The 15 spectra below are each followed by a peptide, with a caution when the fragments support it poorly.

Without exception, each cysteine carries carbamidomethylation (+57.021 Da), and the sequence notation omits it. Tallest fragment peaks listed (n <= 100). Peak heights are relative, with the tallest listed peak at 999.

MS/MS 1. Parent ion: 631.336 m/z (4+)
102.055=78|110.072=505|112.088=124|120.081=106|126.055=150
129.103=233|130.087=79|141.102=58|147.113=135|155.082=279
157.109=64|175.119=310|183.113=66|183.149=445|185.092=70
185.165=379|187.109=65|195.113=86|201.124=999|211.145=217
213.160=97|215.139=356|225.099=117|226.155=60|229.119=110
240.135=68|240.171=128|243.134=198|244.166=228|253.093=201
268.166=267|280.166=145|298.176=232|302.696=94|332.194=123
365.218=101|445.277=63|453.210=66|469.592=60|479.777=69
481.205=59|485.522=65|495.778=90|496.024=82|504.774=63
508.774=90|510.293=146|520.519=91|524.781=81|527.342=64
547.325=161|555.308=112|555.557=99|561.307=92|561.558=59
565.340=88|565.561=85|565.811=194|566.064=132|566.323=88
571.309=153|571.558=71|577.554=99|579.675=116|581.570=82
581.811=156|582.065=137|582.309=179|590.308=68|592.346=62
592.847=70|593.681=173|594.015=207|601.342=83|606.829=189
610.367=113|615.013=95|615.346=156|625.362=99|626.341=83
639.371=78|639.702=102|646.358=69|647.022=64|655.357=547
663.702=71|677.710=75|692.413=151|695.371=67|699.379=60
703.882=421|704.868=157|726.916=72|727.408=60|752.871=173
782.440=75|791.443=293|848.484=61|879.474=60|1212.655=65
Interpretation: not identified

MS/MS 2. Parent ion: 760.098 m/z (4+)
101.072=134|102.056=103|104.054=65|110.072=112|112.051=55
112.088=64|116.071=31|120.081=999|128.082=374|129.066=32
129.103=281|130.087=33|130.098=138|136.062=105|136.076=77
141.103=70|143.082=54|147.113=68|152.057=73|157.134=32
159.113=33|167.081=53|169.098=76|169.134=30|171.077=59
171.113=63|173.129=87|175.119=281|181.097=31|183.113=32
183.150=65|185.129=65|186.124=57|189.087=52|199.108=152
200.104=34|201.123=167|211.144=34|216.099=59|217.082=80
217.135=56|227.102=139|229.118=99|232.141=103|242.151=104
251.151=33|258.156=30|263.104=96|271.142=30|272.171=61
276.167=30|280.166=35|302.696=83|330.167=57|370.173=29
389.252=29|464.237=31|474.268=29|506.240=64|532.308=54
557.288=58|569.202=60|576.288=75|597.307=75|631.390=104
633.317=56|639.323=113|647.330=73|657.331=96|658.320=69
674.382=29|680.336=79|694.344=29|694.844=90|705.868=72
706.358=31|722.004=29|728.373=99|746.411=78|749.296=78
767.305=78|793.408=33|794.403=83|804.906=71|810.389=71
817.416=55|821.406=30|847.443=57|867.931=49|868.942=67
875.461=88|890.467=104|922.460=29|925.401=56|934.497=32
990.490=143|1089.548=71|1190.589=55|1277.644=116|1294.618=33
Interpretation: no confident match

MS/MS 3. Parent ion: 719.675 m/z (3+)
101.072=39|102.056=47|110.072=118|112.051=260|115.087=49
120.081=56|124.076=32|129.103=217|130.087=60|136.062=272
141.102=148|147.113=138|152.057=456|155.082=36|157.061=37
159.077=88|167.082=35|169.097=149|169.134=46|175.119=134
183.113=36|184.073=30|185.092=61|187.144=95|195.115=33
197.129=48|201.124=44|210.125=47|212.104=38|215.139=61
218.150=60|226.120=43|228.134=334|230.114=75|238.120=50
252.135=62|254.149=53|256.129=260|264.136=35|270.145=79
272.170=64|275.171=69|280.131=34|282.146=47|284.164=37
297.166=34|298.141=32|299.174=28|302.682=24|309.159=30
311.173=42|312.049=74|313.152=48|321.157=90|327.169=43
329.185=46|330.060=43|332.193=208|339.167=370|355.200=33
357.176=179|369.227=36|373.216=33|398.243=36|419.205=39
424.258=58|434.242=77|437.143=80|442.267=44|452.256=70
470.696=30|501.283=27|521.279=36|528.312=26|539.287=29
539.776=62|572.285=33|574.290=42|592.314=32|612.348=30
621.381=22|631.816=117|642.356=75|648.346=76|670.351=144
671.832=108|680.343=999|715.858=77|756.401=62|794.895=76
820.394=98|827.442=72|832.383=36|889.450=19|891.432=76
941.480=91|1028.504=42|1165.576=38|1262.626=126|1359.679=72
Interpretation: no confident match

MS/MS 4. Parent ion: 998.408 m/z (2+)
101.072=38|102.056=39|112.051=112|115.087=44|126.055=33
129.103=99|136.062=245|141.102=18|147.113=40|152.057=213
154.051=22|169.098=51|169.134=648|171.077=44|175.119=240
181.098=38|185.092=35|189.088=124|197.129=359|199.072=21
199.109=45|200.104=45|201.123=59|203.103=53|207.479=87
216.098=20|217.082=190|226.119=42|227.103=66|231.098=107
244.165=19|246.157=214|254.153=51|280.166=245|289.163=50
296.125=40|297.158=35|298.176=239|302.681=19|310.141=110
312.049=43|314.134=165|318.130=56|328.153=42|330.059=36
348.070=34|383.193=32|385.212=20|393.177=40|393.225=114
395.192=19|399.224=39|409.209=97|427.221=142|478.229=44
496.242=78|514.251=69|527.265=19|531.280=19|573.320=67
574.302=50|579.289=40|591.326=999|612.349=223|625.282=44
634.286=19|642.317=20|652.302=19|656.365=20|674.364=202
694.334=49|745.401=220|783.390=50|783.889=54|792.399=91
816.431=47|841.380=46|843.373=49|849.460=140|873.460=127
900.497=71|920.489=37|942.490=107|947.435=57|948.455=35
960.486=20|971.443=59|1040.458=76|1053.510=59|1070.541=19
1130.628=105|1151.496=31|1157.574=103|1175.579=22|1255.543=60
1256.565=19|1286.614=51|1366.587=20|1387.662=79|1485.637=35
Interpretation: SEPVTES[Phospho]QSGAAT[Phospho]PTFAR (leaning); alternatively SEPVT[Phospho]ESQSGAAT[Phospho]PTFAR (doubtful); alternatively SEPVTESQS[Phospho]GAAT[Phospho]PTFAR (doubtful)
Fragment matches, assuming the first:
Q immonium 101.072
E immonium 102.056
y_1 175.119
a_2 189.088
b_2-H2O 199.072
int. GAA 200.104
int. SGA 216.098
b_2 217.082
y_2 246.157
int. PVT-H2O 280.166
b_3-H2O 296.125
int. PVT 298.176
b_3 314.134
y_3 393.225
b_4-H2O 395.192
int. EPVT 427.221
b_5-H2O 496.242
b_5 514.251
y_5-H2O 573.320
y_5-NH3 574.302
y_5 591.326
b_6-H2O 625.282
y_6-H3PO4 674.364
y_7-H3PO4 745.401
y_8-H3PO4 816.431
y_16-H3PO4²⁺ 841.380
y_7 843.373
y_9-H3PO4 873.460
y_10-H3PO4 960.486
y_9 971.443
y_10-H2O 1040.458
y_12-H3PO4 1255.543
y_12-H3PO4 isotope 1256.565
y_14-H3PO4 1485.637

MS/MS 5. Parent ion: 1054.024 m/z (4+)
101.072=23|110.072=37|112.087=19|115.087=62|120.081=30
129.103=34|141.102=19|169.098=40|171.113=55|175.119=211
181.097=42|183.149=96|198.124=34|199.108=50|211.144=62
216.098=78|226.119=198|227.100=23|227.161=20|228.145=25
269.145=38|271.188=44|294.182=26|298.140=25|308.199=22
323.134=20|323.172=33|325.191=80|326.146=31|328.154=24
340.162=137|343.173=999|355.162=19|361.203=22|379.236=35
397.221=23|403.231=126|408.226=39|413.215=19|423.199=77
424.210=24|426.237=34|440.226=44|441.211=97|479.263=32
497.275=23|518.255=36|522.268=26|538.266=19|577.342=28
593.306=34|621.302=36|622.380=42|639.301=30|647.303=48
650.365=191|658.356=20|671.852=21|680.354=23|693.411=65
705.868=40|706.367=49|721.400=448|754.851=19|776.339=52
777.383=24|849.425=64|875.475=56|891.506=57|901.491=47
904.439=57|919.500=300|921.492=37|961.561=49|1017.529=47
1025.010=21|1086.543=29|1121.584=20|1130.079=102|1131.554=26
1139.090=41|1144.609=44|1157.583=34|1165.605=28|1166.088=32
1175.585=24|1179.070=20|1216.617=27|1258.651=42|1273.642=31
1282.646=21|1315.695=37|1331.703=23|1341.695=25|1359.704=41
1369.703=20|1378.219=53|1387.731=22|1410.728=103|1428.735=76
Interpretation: unidentified

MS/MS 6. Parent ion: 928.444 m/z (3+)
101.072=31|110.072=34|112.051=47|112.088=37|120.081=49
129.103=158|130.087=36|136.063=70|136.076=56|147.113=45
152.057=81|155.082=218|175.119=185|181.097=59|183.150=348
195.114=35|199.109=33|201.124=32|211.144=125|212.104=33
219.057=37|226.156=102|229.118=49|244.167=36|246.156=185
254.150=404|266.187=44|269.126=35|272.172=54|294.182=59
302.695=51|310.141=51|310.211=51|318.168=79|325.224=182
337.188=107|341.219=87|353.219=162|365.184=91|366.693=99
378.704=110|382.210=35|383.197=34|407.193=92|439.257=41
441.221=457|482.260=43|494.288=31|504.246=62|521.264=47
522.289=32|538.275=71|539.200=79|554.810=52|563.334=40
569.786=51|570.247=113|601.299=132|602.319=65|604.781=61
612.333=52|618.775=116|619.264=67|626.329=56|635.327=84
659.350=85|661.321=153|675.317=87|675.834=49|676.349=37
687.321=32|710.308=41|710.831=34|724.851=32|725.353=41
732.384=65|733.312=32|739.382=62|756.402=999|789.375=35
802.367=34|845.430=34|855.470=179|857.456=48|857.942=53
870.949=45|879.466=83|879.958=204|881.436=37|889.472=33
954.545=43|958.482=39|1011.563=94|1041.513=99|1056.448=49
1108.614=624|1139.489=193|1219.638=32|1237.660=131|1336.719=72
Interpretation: ASRGS[Phospho]PPPPET[Phospho]PIVEPGVVPGGGIEAR (leaning); alternatively AS[Phospho]RGSPPPPET[Phospho]PIVEPGVVPGGGIEAR (doubtful)
Fragment matches, assuming the first:
R-NH3 immonium 112.088
int. PG 155.082
y_1 175.119
int. PI-CO 183.150
int. PP 195.114
int. VE-CO 201.124
int. PI 211.144
int. PGG 212.104
int. VE 229.118
y_2 246.156
int. PGV 254.150
int. PGGG 269.126
int. PIV 310.211
b_7-H3PO4²⁺ 318.168
int. PGVV 353.219
b_8-H3PO4²⁺ 366.693
y_8²⁺ 378.704
int. PGGGI 382.210
int. VEPG 383.197
int. PIVE 439.257
b_5-H3PO4 441.221
b_6-H3PO4 538.275
b_5 539.200
y_12²⁺ 554.810
b_11-H3PO4²⁺ 570.247
b_12-H3PO4²⁺ 618.775
b_7-H3PO4 635.327
y_7 659.350
b_13-H3PO4²⁺ 675.317
b_14-H3PO4²⁺ 724.851
b_14-H3PO4²⁺ isotope 725.353
b_8-H3PO4 732.384
b_7 733.312
y_8-NH3 739.382
y_8 756.402
b_15-H3PO4²⁺ 789.375
y_9 855.470
y_10 954.545
b_10-H3PO4 958.482
y_11 1011.563
b_10 1056.448
y_12 1108.614
b_11-H3PO4 1139.489
y_13-H2O 1219.638
y_13 1237.660
y_14 1336.719

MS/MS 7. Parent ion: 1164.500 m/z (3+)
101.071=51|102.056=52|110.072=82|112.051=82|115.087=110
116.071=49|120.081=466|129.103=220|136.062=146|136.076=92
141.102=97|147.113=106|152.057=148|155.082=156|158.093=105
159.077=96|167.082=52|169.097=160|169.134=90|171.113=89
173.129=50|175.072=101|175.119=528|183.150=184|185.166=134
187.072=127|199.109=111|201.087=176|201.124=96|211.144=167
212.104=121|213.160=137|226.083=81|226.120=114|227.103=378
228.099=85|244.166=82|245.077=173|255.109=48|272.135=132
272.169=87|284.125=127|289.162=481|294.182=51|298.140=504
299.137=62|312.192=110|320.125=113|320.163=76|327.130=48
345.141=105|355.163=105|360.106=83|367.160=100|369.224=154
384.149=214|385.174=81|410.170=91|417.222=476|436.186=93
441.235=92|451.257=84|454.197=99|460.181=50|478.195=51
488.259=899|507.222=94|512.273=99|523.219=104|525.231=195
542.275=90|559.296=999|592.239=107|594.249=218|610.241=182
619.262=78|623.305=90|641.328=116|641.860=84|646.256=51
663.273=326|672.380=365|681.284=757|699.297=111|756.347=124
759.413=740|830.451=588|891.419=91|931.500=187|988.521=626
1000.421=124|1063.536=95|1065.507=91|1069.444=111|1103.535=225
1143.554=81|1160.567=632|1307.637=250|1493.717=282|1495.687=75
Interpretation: no peptide assigned

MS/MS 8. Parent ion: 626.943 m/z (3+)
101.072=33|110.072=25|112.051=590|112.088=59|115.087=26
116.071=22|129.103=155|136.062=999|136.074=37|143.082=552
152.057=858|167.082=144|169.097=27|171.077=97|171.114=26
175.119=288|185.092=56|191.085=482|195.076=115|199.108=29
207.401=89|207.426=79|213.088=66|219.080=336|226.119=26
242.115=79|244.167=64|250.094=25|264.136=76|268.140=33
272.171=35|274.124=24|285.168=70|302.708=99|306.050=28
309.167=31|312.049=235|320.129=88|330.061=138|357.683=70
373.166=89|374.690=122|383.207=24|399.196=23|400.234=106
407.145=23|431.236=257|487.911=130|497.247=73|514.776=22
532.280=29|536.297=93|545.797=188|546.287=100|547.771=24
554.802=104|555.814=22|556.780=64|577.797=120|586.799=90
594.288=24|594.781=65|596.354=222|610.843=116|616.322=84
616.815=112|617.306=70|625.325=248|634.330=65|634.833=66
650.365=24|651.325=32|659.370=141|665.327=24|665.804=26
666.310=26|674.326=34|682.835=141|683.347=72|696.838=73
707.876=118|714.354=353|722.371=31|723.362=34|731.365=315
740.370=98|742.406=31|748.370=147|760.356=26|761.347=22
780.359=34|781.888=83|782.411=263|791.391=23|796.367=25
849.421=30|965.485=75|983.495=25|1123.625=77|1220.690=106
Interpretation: SMTPDQRPAT[Phospho]PADQQR (confident)
Calculated mass: 1877.8091 Da
Fragment matches:
Q immonium 101.072
R-NH3 immonium 112.088
y_1 175.119
a_2 191.085
b_2 219.080
y_2-H2O 285.168
b_3 320.129
y_6²⁺ 357.683
y_7-H3PO4²⁺ 399.196
y_3 431.236
int. PDQR 497.247
parent-H3PO4³⁺ 594.288
y_5 617.306
y_11-H3PO4²⁺ 625.325
y_11-H2O²⁺ 665.327
y_11-NH3²⁺ 665.804
y_11-NH3²⁺ isotope 666.310
y_11²⁺ 674.326
y_12-H3PO4²⁺ 682.835
y_12-H3PO4²⁺ isotope 683.347
y_6 714.354
y_13-H3PO4²⁺ 731.365
y_13²⁺ 780.359
y_14-H3PO4²⁺ 781.888
y_9-H3PO4 965.485

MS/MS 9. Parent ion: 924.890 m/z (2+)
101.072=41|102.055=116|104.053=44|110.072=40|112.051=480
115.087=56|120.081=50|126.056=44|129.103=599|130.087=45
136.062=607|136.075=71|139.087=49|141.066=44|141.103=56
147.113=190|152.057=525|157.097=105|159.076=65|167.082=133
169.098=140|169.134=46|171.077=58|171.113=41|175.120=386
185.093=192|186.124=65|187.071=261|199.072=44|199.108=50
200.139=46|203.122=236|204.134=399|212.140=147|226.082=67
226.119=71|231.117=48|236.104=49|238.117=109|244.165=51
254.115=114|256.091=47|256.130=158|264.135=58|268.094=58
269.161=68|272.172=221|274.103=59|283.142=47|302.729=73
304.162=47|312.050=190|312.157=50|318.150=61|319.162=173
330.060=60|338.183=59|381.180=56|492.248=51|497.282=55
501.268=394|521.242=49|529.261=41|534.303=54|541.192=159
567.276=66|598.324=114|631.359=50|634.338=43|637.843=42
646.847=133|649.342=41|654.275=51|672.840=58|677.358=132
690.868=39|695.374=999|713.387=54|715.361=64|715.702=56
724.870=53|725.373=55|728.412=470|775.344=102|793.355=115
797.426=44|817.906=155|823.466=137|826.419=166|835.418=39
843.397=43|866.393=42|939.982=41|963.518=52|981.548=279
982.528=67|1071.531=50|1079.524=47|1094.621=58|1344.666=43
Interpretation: ADSS[Phospho]SELGTKPPS[Phospho]LDGK (tentative); alternatively ADSSS[Phospho]ELGTKPPS[Phospho]LDGK (tentative); alternatively ADS[Phospho]SSELGTKPPS[Phospho]LDGK (doubtful)
Fragment matches, assuming the first:
E immonium 102.055
y_1-H2O 129.103
y_1-NH3 130.087
y_1 147.113
a_2 159.076
y_2-H2O 186.124
b_2 187.071
y_2 204.134
b_3-H2O 256.091
b_3 274.103
y_3 319.162
y_5-H3PO4 501.268
y_6-H3PO4 598.324
y_7-H3PO4 695.374
y_7-H2O 775.344
y_7 793.355
y_8-H3PO4 823.466
y_10 1079.524
y_11-H3PO4 1094.621

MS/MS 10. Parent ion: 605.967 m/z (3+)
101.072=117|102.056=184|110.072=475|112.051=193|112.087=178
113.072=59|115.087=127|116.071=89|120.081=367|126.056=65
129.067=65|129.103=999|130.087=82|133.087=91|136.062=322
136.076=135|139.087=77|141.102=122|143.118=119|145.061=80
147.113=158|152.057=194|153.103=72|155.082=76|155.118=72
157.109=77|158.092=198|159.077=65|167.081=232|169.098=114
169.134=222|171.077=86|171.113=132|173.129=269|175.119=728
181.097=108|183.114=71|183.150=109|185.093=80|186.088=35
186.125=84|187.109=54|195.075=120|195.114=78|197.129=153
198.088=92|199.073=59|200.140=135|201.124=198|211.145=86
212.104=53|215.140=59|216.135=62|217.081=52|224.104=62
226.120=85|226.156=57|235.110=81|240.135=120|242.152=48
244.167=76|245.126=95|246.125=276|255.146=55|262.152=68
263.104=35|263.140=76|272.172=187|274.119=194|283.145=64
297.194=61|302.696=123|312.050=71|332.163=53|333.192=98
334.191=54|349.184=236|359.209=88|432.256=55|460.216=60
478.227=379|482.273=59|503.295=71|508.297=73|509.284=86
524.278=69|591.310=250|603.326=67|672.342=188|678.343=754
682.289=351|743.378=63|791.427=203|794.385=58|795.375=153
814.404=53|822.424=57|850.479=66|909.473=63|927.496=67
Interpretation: GSANVSKTS[Phospho]LISIESSR (tentative); alternatively GSANVS[Phospho]KTSLISIESSR (doubtful); alternatively GSANVSKT[Phospho]SLISIESSR (doubtful)
Fragment matches, assuming the first:
E immonium 102.056
R-NH3 immonium 112.087
b_2 145.061
y_1-H2O 157.109
y_1-NH3 158.092
y_1 175.119
b_3-H2O 198.088
y_2-NH3 245.126
y_2 262.152
y_3 349.184
y_4-H2O 460.216
y_4 478.227
y_5 591.310
y_6 678.343
y_7 791.427
b_9-H3PO4 814.404
b_10-H3PO4 927.496

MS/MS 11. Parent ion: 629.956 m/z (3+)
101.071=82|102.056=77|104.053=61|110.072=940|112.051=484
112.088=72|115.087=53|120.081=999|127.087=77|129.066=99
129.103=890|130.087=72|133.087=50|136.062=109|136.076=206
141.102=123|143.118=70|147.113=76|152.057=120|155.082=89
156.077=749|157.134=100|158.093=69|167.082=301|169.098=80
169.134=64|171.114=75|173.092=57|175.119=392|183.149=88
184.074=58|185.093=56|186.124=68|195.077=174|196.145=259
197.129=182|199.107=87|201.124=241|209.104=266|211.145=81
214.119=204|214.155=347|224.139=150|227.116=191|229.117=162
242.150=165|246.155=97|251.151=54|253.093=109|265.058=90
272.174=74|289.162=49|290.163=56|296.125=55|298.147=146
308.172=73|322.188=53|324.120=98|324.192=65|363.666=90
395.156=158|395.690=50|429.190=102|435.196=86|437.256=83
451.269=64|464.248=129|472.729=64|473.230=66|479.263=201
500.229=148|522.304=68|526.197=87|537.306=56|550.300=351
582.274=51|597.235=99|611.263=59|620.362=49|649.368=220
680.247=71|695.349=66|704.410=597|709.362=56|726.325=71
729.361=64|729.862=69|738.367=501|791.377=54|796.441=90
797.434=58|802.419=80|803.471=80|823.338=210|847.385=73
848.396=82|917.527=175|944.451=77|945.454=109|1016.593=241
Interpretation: no confident match

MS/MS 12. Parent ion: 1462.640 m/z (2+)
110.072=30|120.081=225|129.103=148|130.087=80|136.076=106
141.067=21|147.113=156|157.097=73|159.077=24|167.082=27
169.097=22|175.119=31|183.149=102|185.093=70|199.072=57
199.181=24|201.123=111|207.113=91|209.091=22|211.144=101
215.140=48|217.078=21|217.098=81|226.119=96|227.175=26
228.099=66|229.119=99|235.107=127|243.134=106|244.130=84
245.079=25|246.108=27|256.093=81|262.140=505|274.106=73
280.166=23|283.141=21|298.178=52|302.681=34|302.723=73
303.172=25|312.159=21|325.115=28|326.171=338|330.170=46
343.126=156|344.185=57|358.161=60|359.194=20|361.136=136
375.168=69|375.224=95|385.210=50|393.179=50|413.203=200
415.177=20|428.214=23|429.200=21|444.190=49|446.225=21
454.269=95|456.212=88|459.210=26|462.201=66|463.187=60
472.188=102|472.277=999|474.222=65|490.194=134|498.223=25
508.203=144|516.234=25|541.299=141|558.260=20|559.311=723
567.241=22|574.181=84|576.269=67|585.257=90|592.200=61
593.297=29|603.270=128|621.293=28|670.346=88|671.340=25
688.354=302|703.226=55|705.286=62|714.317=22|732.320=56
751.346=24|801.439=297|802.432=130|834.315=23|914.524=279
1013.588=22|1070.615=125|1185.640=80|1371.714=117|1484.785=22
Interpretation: unassigned

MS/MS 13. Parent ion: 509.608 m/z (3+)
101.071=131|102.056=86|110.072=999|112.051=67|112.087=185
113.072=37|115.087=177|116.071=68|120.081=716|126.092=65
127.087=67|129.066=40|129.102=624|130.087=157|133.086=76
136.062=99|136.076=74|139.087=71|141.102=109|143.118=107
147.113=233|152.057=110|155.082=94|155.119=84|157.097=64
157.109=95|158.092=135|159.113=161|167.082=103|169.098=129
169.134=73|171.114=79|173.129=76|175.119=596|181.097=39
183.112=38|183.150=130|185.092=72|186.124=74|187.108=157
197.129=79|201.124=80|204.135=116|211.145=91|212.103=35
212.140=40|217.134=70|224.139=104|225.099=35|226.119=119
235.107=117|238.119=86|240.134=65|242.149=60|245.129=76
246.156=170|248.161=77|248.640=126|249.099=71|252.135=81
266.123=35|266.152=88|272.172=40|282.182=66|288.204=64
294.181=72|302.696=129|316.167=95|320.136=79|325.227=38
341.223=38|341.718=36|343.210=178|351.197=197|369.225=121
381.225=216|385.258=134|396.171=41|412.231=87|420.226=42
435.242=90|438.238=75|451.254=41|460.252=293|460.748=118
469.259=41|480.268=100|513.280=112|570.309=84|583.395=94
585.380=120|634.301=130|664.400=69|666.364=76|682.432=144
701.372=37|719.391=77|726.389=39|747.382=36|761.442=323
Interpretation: VSSLS[Phospho]VLPALHPAR (tentative); alternatively VSS[Phospho]LSVLPALHPAR (doubtful); alternatively VS[Phospho]SLSVLPALHPAR (doubtful)
Fragment matches, assuming the first:
H immonium 110.072
R-NH3 immonium 112.087
y_1-H2O 157.109
y_1-NH3 158.092
a_2 159.113
b_2-H2O 169.098
y_1 175.119
b_2 187.108
y_2 246.156
int. LPA 282.182
y_3 343.210
y_7²⁺ 381.225
y_4 480.268
y_7 761.442

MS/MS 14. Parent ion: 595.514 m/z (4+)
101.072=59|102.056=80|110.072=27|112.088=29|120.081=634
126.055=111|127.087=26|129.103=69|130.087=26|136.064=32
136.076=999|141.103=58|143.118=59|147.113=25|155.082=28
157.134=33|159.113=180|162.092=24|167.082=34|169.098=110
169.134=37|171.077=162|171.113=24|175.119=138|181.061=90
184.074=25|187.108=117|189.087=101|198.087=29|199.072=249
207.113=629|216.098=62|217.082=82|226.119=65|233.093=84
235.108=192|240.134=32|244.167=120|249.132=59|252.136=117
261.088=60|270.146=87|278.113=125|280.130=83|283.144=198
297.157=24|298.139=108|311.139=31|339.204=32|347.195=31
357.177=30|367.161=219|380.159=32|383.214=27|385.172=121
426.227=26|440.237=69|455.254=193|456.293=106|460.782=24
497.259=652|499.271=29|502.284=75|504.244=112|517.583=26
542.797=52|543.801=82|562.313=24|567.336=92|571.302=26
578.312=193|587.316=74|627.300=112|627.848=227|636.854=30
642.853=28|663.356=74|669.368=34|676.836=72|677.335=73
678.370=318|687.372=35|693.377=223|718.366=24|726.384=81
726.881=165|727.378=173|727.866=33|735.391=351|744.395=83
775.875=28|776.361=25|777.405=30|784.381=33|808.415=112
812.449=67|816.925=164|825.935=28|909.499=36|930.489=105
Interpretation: no peptide assigned

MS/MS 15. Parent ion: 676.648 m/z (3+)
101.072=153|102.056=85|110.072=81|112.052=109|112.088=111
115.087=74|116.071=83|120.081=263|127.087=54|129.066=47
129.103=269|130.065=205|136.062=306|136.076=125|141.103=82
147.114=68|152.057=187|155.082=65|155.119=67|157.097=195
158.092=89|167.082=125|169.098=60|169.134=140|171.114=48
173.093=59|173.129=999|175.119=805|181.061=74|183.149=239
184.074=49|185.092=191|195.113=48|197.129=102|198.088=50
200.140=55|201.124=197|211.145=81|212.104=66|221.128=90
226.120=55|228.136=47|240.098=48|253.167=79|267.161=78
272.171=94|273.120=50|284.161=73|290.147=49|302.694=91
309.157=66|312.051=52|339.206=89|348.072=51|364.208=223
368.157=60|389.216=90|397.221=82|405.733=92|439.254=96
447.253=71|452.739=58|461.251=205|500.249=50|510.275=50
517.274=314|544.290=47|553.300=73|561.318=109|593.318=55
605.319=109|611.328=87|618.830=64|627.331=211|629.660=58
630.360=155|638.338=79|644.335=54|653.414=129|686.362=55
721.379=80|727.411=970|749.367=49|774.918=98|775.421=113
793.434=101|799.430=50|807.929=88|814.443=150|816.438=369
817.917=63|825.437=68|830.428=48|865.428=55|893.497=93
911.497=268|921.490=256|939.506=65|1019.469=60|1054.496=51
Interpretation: SLT[Phospho]GNRLS[Phospho]QPSPIQVDR (fairly confident); alternatively S[Phospho]LTGNRLS[Phospho]QPSPIQVDR (doubtful)
Calculated mass: 2026.9238 Da
Fragment matches, assuming the first:
Q immonium 101.072
R-NH3 immonium 112.088
y_1-NH3 158.092
a_2 173.129
y_1 175.119
y_3²⁺ 195.113
b_2 201.124
y_2-NH3 273.120
b_3-H3PO4 284.161
y_2 290.147
int. PIQ 339.206
y_6²⁺ 364.208
y_3 389.216
y_4-NH3 500.249
y_4 517.274
int. PIQVD 553.300
b_6-H3PO4 611.328
y_5 630.360
y_6 727.411
y_14-H3PO4²⁺ 774.918
y_14-H3PO4²⁺ isotope 775.421
y_7 814.443
y_15-H3PO4²⁺ 865.428
y_8 911.497
b_9-H3PO4 1019.469

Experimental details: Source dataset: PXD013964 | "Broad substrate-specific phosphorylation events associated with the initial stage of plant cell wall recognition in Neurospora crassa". In terms of species, the sample is from Neurospora crassa. The instrument in this experiment was Q Exactive.